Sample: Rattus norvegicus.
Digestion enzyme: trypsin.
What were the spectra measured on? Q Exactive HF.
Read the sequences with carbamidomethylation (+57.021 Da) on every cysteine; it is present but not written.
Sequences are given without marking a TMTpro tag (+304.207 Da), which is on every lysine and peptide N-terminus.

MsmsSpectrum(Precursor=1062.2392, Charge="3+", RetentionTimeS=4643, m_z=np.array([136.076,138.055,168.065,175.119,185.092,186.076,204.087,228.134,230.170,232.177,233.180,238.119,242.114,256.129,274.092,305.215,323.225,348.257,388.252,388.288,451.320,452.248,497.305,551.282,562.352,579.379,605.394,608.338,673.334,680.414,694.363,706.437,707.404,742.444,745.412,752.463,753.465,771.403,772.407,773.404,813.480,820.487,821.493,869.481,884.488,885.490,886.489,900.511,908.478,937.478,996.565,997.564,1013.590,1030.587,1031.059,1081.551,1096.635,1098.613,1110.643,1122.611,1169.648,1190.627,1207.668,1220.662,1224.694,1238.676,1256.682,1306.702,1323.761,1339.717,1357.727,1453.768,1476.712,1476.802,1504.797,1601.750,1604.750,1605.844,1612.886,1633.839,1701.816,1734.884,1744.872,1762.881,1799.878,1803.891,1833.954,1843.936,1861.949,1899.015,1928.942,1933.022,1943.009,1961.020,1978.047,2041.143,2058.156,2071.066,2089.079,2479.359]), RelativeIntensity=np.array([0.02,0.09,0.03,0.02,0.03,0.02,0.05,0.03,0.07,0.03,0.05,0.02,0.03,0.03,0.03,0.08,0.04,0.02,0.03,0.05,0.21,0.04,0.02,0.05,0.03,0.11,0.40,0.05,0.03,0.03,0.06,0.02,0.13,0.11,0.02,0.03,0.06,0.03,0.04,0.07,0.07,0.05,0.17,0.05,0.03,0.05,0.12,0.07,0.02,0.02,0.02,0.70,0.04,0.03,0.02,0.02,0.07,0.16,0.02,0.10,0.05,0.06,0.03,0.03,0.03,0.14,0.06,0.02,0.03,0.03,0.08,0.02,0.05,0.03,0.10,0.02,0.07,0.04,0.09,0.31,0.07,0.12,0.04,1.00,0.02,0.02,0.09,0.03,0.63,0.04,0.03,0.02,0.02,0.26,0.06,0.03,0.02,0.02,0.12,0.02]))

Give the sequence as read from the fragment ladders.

The uncharged mass of the precursor at m/z 1062.2392 (3+) is 3183.696 Da.

The y ladder begins at 19.018 (water plus a proton) and is read from the C-terminus:
y1 451.320: +432.302 = K(+304.21)
y2 579.379: +128.059 = Q
y3 742.444: +163.065 = Y
y4 813.480: +71.036 = A
y5 900.511: +87.031 = S
y6 997.564: +97.053 = P
y7 1096.635: +99.071 = V
y8 1224.694: +128.059 = Q
y9 1323.761: +99.067 = V
MH+ minus the last y ion: 1860.94 = a gap that this step does not resolve

Beginning at a proton (1.007), read the b ions from the N-terminus:
b2 551.282: +550.275 = a gap, perhaps D + M, after taking off the terminal +304.21
b4 1098.613: +547.331 = a gap, perhaps D + K(+304.21)
b5 1169.648: +71.035 = A
b6 1256.682: +87.034 = S
b7 1357.727: +101.045 = T
b8 1504.797: +147.070 = F
b9 1633.839: +129.042 = E
b10 1762.881: +129.042 = E
b11 1861.949: +99.068 = V
b12 1961.020: +99.071 = V
b13 2089.079: +128.059 = Q

Combined: (550.275 Da)(547.331 Da)ASTFEEVVQVPSAYQK. These steps give only the mass of each gap.

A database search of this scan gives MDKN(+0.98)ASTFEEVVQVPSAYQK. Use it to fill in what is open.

The gap of 550.275 is (+304.21)-MD, calculated 550.275.
The gap of 547.331 is K(+304.21)N(+0.98), calculated 547.329.
Whole peptide: calculated 3183.694 Da, measured 3183.696.

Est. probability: 0.99
Labelled peaks:
136.076,immonium Y
185.092,PS internal
228.134,VQ internal
238.119,PSA-H2O internal
256.129,PSA internal
305.215,tag ion
451.320,y(1)
551.282,b(2)
562.352,y(2)-NH3
579.379,y(2)
742.444,y(3)
813.480,y(4)
900.511,y(5)
997.564,y(6)
1096.635,y(7)
1098.613,b(4)
1169.648,b(5)
1207.668,y(8)-NH3
1224.694,y(8)
1238.676,b(6)-H2O
1256.682,b(6)
1323.761,y(9)
1339.717,b(7)-H2O
1357.727,b(7)
1476.802,a(8)
1504.797,b(8)
1605.844,a(9)
1633.839,b(9)
1734.884,a(10)
1744.872,b(10)-H2O
1762.881,b(10)
1833.954,a(11)
1843.936,b(11)-H2O
1861.949,b(11)
1933.022,a(12)
1943.009,b(12)-H2O
1961.020,b(12)
2071.066,b(13)-H2O
2089.079,b(13)